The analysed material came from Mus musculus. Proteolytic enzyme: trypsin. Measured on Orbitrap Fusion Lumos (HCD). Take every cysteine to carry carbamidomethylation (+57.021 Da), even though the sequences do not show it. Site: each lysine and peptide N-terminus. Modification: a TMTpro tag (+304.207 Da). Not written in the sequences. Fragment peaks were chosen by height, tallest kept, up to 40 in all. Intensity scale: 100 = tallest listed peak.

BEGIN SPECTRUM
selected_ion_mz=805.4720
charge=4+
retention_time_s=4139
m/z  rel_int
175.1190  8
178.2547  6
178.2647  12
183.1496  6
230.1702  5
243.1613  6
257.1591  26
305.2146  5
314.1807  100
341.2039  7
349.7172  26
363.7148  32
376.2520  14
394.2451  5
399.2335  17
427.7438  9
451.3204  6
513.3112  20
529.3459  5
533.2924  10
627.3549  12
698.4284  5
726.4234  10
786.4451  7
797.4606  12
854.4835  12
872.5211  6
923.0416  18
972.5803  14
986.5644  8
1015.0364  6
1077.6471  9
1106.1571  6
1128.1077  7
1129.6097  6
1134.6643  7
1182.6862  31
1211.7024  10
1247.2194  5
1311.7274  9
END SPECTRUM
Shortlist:
- AHNVAGPGGPIVTKEPVTVQEILQR (0.99)
Modified residues: only the fixed ones; Theoretical neutral mass: 3217.8432 Da; Error: +4.9 ppm; Share of listed intensity explained: 81%; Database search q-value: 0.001; Neutral mass: 3217.859 Da; Stretches of unproven order: P10-I11, P16-V17, T18-V19, Q20-E21, I22-Q24
Identified fragments: {"175.1190": "y1", "529.3459": "y4", "786.4451": "y6", "986.5644": "y8", "1182.6862": "y10", "1311.7274": "y11", "872.5211": "y12++", "923.0416": "y13++", "972.5803": "y14++", "1077.6471": "y16++", "1106.1571": "y17++", "1134.6643": "y18++", "1211.7024": "y20++", "1247.2194": "y21++", "376.2520": "b1", "513.3112": "b2", "257.1591": "b2++", "627.3549": "b3", "314.1807": "b3++", "726.4234": "b4", "363.7148": "b4++", "797.4606": "b5", "399.2335": "b5++", "854.4835": "b6", "427.7438": "b6++", "533.2924": "b9++", "698.4284": "a4", "305.2146": "cleaved tag"}